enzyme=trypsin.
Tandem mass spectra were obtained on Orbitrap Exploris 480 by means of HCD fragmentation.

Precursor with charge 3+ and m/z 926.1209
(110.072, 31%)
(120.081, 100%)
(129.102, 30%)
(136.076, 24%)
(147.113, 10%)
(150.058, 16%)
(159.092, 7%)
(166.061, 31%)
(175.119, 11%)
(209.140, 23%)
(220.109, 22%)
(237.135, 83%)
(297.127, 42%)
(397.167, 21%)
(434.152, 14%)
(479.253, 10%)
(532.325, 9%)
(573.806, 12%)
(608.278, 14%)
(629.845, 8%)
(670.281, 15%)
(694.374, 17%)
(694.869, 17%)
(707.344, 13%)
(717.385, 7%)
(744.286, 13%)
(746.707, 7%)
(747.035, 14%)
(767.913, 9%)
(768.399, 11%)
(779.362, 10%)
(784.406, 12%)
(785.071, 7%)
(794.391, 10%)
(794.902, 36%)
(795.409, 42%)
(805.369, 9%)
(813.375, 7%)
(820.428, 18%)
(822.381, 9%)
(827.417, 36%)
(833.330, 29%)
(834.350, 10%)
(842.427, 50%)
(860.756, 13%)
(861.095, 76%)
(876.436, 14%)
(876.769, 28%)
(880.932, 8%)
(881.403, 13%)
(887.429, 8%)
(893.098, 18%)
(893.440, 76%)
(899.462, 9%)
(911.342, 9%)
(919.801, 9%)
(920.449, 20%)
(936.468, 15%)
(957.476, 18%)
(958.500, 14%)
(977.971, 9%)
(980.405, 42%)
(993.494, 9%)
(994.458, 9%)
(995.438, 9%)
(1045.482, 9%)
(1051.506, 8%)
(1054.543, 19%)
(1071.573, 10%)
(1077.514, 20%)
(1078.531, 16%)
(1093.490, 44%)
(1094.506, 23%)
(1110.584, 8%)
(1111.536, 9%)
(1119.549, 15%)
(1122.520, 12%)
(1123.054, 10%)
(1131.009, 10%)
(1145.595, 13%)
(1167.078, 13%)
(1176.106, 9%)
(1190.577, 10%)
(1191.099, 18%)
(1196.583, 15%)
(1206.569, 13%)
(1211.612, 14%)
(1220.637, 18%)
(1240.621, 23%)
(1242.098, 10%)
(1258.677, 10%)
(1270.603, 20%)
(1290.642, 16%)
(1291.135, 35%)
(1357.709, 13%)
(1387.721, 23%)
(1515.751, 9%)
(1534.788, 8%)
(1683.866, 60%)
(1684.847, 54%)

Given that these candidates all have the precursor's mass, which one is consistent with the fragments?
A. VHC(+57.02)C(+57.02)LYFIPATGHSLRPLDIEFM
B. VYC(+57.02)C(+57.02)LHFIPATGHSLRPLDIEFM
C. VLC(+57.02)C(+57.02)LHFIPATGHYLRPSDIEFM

A, that is, VHC(+57.02)C(+57.02)LYFIPATGHSLRPLDIEFM.

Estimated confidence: confident, 99%
Identified fragments: 120.081 F immonium, 237.135 b2, 1683.866 y15, 842.427 y15++, 1093.490 b8, 980.405 b7, 297.127 y2, 110.072 H immonium, 833.330 b6, 136.076 Y immonium, 209.140 a2, 1240.621 b21++, 397.167 b3, 1270.603 y21++, 920.449 p-NH3+++, 1220.637 y10, 893.098 y22+++, 150.058 y1, 670.281 b5, 1119.549 b19++, 434.152 int(C(+57.02)C(+57.02)L), 1167.078 b20-H2O++, 1357.709 y11, 1190.577 y20++, 1515.751 y13, 822.381 b14++, 1176.106 b20++, 1110.584 y19++, 813.375 b14-H2O++